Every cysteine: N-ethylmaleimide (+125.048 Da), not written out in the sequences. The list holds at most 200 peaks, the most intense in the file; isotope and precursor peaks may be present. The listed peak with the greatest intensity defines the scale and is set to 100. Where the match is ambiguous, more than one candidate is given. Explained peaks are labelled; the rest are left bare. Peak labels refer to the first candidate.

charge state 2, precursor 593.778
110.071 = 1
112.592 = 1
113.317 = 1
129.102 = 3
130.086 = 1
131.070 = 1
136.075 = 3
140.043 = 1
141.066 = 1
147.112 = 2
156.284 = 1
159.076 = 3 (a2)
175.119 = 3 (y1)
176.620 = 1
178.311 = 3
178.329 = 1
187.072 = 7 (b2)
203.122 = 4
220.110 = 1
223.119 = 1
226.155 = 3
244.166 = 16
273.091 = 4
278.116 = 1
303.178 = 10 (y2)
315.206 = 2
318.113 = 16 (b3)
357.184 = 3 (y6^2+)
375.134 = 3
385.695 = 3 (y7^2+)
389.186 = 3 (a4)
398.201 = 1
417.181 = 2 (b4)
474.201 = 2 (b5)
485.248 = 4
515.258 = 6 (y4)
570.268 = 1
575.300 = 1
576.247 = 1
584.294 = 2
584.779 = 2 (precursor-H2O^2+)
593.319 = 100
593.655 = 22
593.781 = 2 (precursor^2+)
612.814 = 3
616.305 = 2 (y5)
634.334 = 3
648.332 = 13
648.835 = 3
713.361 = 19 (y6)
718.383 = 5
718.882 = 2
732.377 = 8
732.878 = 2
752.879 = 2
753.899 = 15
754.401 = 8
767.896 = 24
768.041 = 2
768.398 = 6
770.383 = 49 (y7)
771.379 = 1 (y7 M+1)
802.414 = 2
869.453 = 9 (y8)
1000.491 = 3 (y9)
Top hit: GEMVGPTPDQR, probability 0.99
Formula: C48H79N15O18S
Theoretical neutral mass: 1185.5448 Da
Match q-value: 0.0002
Precursor neutral mass: 1185.541 Da
Order not fixed by the main ion series: G1-E2, P8-D9

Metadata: Species listed for the study: Yarrowia lipolytica and Rhodotorula toruloides. Experimental condition: strain: IFO0880; material: cells; method: label-free data-dependent acquisition, Orbitrap Fusion Lumos. The protein sample was treated with trypsin for digestion. For these spectra the fragmentation method was HCD.